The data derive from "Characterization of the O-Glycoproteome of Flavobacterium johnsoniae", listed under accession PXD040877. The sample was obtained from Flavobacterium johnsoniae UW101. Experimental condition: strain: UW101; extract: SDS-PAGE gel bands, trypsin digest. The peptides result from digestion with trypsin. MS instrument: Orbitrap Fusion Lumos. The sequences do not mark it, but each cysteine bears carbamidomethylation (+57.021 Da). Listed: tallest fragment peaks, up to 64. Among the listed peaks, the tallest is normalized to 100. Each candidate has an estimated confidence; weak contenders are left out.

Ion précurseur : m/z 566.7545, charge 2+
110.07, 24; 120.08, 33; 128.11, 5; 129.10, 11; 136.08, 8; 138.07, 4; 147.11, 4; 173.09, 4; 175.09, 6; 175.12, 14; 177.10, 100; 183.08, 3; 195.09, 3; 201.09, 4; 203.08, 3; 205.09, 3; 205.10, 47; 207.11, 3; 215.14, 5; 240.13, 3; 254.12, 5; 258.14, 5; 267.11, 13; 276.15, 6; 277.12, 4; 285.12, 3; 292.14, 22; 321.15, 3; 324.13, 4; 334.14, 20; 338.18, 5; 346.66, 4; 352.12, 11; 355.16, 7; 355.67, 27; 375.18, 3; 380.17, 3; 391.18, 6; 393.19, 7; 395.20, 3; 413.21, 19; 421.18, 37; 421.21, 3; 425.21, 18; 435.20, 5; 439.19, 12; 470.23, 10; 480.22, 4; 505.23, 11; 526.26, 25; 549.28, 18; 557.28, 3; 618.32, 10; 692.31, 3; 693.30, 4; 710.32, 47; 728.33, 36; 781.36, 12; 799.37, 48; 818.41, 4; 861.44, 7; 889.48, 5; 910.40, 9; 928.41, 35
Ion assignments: 120.08 (imm(F)), 136.08 (imm(Y)), 173.09 (EA-CO internal), 175.12 (y1), 177.10 (a2), 183.08 (EA-H2O internal), 201.09 (EA internal), 205.10 (b2), 277.12 (FE internal), 321.15 (y2-NH3), 334.14 (b3), 338.18 (y2), 355.67 (y5-H2O++), 391.18 (y6-H2O++), 425.21 (y3), 526.26 (y4), 710.32 (y5-H2O), 728.33 (y5), 781.36 (y6-H2O), 799.37 (y6), 910.40 (y7-H2O), 928.41 (y7)
Best candidate: GFEAW(ox)TSYR [fairly confident, 90%]
Modified residues: oxidation on W5
Chemical formula: C52H69N13O16
Calculated monoisotopic mass: 1131.4985 Da
Precursor mass error: -3.6 ppm
Matched intensity: 61%
Backbone bonds with an ion: 7 of 8